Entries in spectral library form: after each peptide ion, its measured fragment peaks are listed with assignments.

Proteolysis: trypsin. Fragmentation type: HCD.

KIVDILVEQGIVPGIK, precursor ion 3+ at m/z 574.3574
{110.072, 11} {120.081, 46} {129.066, 11} {129.103, 29} [y1-H2O] {136.076, 29}
{143.119, 12} {147.113, 18} [y1] {155.082, 12} {159.093, 9} {169.135, 9}
{175.120, 32} {183.150, 87} {185.167, 13} {193.098, 12} {197.129, 8}
{201.124, 15} {211.145, 26} {213.161, 10} {217.137, 8} {229.120, 8}
{240.100, 12} {268.167, 10} [int(PGI)] {304.163, 46} {397.254, 13} {414.273, 100} [y4]
{441.275, 10} [int(IVDI)] {456.285, 11} [b4] {513.343, 17} [y5] {569.370, 30} [b5] {576.313, 10}
{682.452, 41} [b6] {683.451, 46} [y7] {695.343, 9} {781.525, 15} [b7] {794.487, 10} [y8-NH3]
{809.382, 24} {919.437, 8} {920.417, 21} {937.441, 49} {1050.520, 17}
Estimated probability: 0.99

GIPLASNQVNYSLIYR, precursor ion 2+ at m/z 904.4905
{110.072, 25} {120.082, 17} {129.103, 26} {136.076, 21} [imm Y] {143.119, 27} [a2]
{147.114, 12} {171.115, 11} [b2] {175.120, 29} [y1] {183.150, 100} [int(IP-CO)] {211.145, 71} [int(IP)]
{215.140, 10} {268.167, 20} [b3] {282.182, 44} [int(PLA)] {338.185, 21} [y2] {339.205, 20}
{369.215, 10} [int(PLAS)] {424.296, 8} {451.269, 16} [y3] {564.353, 8} [y4] {594.295, 10}
{611.319, 12} [int(PLASNQ)] {651.392, 25} [y5] {810.932, 10} [y14-NH3++] {814.449, 17} [y6] {819.438, 27} [y14++]
{841.452, 27} {928.492, 69} [y7] {1027.559, 51} [y8] {1138.584, 8} [y9-NH3] {1155.624, 30} [y9]
{1157.619, 9} {1269.662, 32} [y10] {1339.670, 10} [y11-NH3] {1356.694, 77} [y11] {1410.711, 9} [y12-NH3]
{1427.736, 70} [y12] {1540.811, 14} [y13] {1541.839, 11} {1637.862, 10} [y14] {1638.909, 11}
Estimated probability: 0.99